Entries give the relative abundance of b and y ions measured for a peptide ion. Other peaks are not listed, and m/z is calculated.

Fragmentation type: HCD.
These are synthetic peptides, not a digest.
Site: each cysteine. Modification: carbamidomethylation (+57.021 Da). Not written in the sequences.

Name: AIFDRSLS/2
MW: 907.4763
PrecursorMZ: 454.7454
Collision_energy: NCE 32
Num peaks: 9
106.050 40 y1
185.128 90 b2
462.267 100 y4
577.294 140 y5
603.325 10 b5
690.357 40 b6
724.362 999 y6
803.441 10 b7
837.446 20 y7

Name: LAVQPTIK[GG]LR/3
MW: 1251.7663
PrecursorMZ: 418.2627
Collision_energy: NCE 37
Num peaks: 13
175.119 360 y1
185.128 370 b2
284.197 90 b3
288.203 270 y2
322.216 20 y4++
412.255 70 b4
421.266 80 y6++
509.308 10 b5
530.341 719 y3
643.425 599 y4
744.473 450 y5
841.525 999 y6
969.584 40 y7

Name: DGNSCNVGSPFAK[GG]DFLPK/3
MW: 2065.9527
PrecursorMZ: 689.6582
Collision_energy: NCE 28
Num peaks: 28
147.113 100 y1
173.056 130 b2
244.166 699 y2
287.099 130 b3
357.250 90 y3
374.131 160 b4
431.245 30 y6++
466.764 90 y7++
504.318 70 y4
534.161 20 b5
540.298 50 y8++
588.824 999 y9++
619.345 180 y5
632.340 190 y10++
648.204 30 b6
660.851 210 y11++
710.385 130 y12++
747.273 60 b7
767.407 130 y13++
847.422 140 y14++
861.483 240 y6
890.938 220 y15++
932.520 230 y7
947.959 30 y16++
1079.588 110 y8
1176.641 370 y9
1263.673 50 y10
1320.695 210 y11

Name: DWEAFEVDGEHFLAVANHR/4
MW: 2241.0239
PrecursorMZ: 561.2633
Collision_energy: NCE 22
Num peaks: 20
302.114 719 b2
417.551 20 y11+++
431.156 290 b3
488.916 90 y13+++
497.258 80 y4
502.193 120 b4
531.930 160 y14+++
580.953 809 y15+++
596.326 30 y5
597.312 20 y10++
604.632 959 y16+++
625.823 180 y11++
647.646 999 y17+++
649.262 20 b5
667.363 80 y6
683.337 669 y12++
732.871 649 y13++
778.304 20 b6
797.392 529 y14++
870.926 270 y15++

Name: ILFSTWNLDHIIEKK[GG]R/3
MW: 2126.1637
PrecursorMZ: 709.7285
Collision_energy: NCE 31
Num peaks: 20
175.119 60 y1
227.175 270 b2
374.244 20 b3
417.257 20 y2
519.314 30 y7++
545.352 30 y3
576.828 20 y8++
633.370 30 y9++
674.394 50 y4
690.391 120 y10++
783.431 210 y11++
787.478 90 y5
833.955 180 y12++
877.471 490 y13++
900.562 50 y6
951.005 999 y14++
1007.547 180 y15++
1037.621 90 y7
1152.648 40 y8
1379.775 20 y10

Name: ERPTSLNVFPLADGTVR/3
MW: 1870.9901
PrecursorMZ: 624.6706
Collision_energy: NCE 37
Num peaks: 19
175.119 110 y1
274.187 10 y2
286.151 60 b2
375.235 10 y3
399.709 60 b7++
414.732 110 y8++
432.257 480 y4
449.243 60 b8++
484.251 20 b4
547.283 100 y5
571.283 100 b5
618.321 320 y6
684.367 150 b6
731.405 210 y7
798.410 739 b7
828.457 999 y8
897.479 300 b8
975.526 100 y9
1044.547 100 b9

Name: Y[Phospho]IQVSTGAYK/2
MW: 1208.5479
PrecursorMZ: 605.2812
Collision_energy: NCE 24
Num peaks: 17
147.113 50 y1
270.145 30 y5++
310.176 90 y2
357.121 400 b2
381.213 20 y3
427.224 170 y8++
438.235 100 y4
483.766 50 y9++
485.180 420 b3
539.282 140 y5
584.248 230 b4
626.314 999 y6
671.280 30 b5
725.383 829 y7
853.441 739 y8
900.386 30 b8
1063.450 20 b9

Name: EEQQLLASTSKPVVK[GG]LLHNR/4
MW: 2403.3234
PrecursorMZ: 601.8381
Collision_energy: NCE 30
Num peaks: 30
175.119 70 y1
213.614 20 y3++
259.092 80 b2
289.162 110 y2
397.244 50 y9+++
426.221 200 y3
447.767 80 y6++
468.953 30 y11+++
497.301 90 y7++
502.635 70 y12+++
515.210 40 b4
531.646 400 y13+++
539.305 230 y4
555.325 999 y14+++
593.020 759 y15+++
595.362 599 y9++
628.294 40 b5
630.714 350 y16+++
652.389 180 y5
659.409 100 y10++
673.401 60 y17+++
702.925 270 y11++
753.449 290 y12++
796.965 819 y13++
832.484 899 y14++
889.026 340 y15++
894.527 90 y6
945.568 110 y16++
993.595 80 y7
1189.716 200 y9

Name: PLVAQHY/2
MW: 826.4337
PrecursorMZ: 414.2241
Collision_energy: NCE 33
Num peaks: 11
182.081 110 y1
211.144 400 b2
310.213 70 b3
319.140 999 y2
323.687 20 b6++
381.250 60 b4
447.199 70 y3
509.308 40 b5
518.236 210 y4
617.304 370 y5
730.388 210 y6

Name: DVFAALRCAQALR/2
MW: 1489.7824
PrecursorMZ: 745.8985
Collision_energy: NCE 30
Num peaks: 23
175.119 400 y1
215.103 100 b2
288.203 40 y2
359.240 40 y3
362.171 140 b3
433.208 120 b4
487.299 30 y4
504.245 80 b5
529.798 30 y9++
558.336 70 y5
565.317 40 y10++
566.782 40 b10++
602.301 30 b11++
638.851 60 y11++
688.385 999 y12++
718.366 190 y6
773.430 20 b7
874.468 30 y7
933.461 20 b8
1004.498 30 b9
1132.557 80 b10
1203.594 120 b11
1316.678 200 b12

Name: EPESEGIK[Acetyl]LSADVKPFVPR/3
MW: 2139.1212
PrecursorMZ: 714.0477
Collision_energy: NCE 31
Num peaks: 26
175.119 40 y1
186.124 10 y3++
227.103 40 b2
272.172 170 y2
308.184 30 y5++
371.240 60 y3
372.232 40 y6++
421.766 40 y7++
479.279 20 y8++
514.798 50 y9++
518.309 30 y4
558.314 320 y10++
614.856 250 y11++
615.361 999 y5
699.909 519 y12++
743.456 190 y6
756.451 100 y13++
784.962 529 y14++
842.525 170 y7
849.483 100 y15++
892.999 110 y16++
957.552 170 y8
1028.589 130 y9
1115.621 420 y10
1228.705 190 y11
1398.810 40 y12